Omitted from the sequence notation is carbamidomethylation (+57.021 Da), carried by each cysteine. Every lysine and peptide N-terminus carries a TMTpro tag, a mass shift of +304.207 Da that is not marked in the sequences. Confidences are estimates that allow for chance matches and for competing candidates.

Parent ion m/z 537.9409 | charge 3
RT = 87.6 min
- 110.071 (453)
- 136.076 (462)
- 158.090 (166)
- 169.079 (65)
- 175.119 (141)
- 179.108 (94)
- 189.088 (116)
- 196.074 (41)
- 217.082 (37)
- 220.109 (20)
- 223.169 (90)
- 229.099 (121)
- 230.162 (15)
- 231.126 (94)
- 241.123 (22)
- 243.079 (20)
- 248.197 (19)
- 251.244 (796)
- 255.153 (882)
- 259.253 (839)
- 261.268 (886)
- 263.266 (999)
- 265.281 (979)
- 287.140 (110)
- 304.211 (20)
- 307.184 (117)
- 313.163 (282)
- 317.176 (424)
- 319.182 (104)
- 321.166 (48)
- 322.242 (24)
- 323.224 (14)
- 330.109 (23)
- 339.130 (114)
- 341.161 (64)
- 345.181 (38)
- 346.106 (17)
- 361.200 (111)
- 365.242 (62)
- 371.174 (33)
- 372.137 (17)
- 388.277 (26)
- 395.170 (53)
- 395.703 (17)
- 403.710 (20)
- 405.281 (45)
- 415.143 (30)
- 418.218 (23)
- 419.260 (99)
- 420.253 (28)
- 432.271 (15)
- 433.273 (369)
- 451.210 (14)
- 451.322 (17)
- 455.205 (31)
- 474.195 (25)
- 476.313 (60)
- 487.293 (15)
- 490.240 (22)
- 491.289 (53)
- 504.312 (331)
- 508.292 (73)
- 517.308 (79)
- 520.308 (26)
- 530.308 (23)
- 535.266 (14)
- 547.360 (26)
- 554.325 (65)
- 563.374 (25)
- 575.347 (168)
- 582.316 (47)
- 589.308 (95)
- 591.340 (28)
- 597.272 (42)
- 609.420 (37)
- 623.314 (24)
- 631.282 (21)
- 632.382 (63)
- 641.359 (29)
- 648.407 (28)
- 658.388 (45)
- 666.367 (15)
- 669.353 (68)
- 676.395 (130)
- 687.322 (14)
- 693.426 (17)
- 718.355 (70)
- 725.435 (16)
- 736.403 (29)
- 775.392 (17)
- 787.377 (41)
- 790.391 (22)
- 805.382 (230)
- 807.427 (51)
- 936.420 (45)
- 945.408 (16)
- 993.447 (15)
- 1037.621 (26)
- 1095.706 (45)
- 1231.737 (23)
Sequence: QAATMSEVEWR
Confidence in the match: confident, 99%
Modifications: only the fixed ones
Precursor error: -2.4 ppm
Cleavages seen: 10 of 10
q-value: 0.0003
Residues the ladder does not order: none
Annotated peaks: {"175.119": "y(1)", "361.200": "y(2)", "490.240": "y(3)", "589.308": "y(4)", "718.355": "y(5)", "805.382": "y(6)", "936.420": "y(7)", "433.273": "b(1)", "504.312": "b(2)", "575.347": "b(3)", "676.395": "b(4)", "807.427": "b(5)", "158.090": "y(1)-NH3", "787.377": "y(6)-H2O", "658.388": "b(4)-H2O", "405.281": "a(1)", "476.313": "a(2)", "547.360": "a(3)"}

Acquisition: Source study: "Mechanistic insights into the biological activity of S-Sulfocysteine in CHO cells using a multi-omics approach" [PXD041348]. Source species: Cricetulus griseus. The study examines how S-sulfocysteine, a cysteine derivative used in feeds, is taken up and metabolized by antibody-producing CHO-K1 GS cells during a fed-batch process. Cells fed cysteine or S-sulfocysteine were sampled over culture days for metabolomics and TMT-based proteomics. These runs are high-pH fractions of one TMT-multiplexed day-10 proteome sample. Sample details: run type: fraction series; strain: CHO-K1 GS; material: cells; extract: tryptic peptides, high pH reversed-phase fraction; fraction: fraction 2. The enzyme used for digestion was trypsin. The spectra were recorded on timsTOF Pro.